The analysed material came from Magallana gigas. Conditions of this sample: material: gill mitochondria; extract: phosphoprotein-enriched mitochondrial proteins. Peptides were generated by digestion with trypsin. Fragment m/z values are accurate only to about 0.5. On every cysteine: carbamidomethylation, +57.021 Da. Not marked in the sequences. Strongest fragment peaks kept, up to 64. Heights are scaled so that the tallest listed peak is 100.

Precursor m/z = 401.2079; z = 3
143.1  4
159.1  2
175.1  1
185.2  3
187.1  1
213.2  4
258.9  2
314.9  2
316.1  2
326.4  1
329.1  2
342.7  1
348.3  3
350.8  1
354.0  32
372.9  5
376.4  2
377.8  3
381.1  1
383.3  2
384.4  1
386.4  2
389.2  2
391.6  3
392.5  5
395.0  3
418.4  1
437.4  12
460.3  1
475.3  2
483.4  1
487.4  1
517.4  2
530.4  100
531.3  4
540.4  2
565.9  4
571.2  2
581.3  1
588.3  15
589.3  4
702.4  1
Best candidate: AAWEIDQGRR
Confidence: 99%
Calculated monoisotopic mass: 1200.6000 Da | Backbone bonds with an ion: 5 of 9 | Measured neutral mass: 1200.602 Da | Residues the ladder does not order: D6-R10
Matched peaks: y8^2+ at 530.4; y8^3+ at 354.0; y7^2+ at 437.4; y6^2+ at 372.9; y9^2+ at 565.9; b2 at 143.1; b3 at 329.1; y5^2+ at 316.1